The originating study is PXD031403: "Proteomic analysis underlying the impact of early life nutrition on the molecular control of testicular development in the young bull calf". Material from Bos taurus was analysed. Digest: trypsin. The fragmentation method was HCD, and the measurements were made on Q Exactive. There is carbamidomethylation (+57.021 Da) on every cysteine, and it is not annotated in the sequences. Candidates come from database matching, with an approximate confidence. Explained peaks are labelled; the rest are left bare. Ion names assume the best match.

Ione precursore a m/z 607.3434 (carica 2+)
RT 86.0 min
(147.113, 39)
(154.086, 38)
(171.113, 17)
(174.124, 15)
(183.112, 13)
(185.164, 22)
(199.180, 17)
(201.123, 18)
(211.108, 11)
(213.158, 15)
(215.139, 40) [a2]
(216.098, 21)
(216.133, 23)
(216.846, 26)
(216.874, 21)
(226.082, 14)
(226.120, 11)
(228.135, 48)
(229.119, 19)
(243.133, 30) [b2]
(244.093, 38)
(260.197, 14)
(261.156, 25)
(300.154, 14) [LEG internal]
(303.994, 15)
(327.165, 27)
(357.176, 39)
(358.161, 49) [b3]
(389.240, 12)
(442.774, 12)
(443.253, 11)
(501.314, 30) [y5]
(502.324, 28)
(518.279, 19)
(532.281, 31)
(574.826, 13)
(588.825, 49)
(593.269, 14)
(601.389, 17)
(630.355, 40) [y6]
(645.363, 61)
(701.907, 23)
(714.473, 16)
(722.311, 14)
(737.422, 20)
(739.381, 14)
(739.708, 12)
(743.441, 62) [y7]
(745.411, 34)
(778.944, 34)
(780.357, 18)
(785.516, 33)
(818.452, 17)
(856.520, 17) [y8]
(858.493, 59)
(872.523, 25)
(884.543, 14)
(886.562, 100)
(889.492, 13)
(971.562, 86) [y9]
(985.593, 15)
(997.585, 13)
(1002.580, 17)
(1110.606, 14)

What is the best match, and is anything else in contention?
LEDILEGVGLR (firm, 99%)
Another precursor seems to contribute: NELLNEILEK/2 at m/z 607.83, with y1 147.113, b2 244.093, b3 357.176, y3 389.240, y4 502.324, y6 745.411, y7 858.493